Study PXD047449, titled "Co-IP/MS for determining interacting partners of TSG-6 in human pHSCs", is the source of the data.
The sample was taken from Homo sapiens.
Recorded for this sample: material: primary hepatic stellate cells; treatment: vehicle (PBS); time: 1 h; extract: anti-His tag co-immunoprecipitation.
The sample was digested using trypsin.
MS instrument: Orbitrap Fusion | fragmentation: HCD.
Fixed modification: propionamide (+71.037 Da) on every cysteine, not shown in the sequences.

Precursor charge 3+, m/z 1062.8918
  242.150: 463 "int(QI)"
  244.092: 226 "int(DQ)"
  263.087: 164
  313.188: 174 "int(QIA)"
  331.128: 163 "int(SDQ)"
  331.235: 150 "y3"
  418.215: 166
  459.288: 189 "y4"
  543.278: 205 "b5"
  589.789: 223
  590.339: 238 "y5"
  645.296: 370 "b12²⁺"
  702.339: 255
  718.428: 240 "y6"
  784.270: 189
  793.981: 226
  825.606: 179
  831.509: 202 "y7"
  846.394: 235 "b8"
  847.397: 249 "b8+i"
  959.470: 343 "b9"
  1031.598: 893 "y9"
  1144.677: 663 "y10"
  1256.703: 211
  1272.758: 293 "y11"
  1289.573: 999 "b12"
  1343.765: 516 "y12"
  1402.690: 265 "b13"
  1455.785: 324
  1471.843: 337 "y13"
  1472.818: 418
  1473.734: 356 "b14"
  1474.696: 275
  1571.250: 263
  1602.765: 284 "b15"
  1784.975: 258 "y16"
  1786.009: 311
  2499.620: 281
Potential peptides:
- KLEGDSTDLSDQIAELQAQIAELKMQLAK | firm
Modifications: none; Calculated monoisotopic mass: 3185.6490 Da; Error: +1.4 ppm; Intensity explained: 70%; Bonds covered: 17 of 28; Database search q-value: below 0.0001; Precursor neutral mass: 3185.654 Da; Residues whose order the peaks leave open: K1-D5, S6-D8, S10-Q12, A21-E22, L27-K29